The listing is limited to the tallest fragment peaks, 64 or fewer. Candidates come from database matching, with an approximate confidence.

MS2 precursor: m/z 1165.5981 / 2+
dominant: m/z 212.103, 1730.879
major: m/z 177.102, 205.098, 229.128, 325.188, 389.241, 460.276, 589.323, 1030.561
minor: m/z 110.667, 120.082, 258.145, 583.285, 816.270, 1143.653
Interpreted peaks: 389.24 -> y3, 460.28 -> y4, 589.32 -> y5, 1030.56 -> y9, 1143.65 -> y10, 1730.88 -> y16, 205.10 -> b2, 258.15 -> y2-H2O, 583.29 -> b6-NH3, 177.10 -> a2, 212.10 -> internal-PN, 325.19 -> internal-PNL, 120.08 -> F immonium
Shortlist:
  GFAPNLGSNEEALQTIVEAIEK (90%)
Elemental formula: C102H164N26O36
Matched intensity: 88%
Peptide ends: one end was not made by the enzyme
Order taken from the database: G1-F2, A3-L6, G7-A12, Q14-V17, I20-K22

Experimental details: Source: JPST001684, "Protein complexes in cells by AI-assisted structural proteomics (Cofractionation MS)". Sample origin: Bacillus subtilis subsp. subtilis str. 168. Recorded for this sample: strain: 168. The enzyme used for digestion was trypsin. What were the spectra measured on? Q Exactive.